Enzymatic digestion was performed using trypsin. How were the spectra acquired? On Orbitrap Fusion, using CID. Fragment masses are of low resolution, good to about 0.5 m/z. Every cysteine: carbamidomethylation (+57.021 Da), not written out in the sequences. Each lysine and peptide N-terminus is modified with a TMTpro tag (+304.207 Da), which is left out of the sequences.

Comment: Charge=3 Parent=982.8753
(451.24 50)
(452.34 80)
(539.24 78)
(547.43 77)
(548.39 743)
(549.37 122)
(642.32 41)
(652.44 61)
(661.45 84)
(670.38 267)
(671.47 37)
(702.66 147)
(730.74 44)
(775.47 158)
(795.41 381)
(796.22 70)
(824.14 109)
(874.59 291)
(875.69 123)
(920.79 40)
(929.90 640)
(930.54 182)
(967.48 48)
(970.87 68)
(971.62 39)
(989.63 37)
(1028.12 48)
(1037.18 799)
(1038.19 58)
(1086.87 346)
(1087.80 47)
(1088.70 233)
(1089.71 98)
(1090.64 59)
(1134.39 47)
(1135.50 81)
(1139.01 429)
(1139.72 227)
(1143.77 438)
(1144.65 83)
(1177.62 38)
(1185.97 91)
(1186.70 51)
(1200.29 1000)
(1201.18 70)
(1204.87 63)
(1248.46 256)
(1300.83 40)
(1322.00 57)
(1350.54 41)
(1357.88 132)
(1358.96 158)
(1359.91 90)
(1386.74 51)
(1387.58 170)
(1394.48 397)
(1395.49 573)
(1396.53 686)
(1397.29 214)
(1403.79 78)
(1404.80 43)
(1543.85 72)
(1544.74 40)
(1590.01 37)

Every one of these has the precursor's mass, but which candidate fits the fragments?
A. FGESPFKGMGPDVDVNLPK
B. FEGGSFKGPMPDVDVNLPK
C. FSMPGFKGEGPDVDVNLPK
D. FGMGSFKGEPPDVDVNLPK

C
Matched b and y ions stand at 19 for A, 16 for B, 29 for C and 16 for D.

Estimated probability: 0.99
What each peak is: y1 451.24, y2 548.39, y3 661.45, y4 775.47, y5 874.59, y6 989.63, y7 1088.70, y9 1300.83, y10 1357.88, y12 1543.85, y16++ 1139.01, y17++ 1204.87, y18++ 1248.46, b1 452.34, b2 539.24, b3 670.38, b7 1403.79, b9 1590.01, b9++ 795.41, b10++ 824.14, b12++ 929.90, b14++ 1037.18, b15++ 1086.87, b16++ 1143.77, b17++ 1200.29, y8-NH3 1186.70, b3-H2O 652.44, b7-NH3 1386.74, b14-H2O++ 1028.12, b7++ or y14-H2O+++ 702.66, y2 isotope 549.37, b3 isotope 671.47, y5 isotope 875.69, y7 isotope 1089.71, b7 isotope 1404.80, y12 isotope 1544.74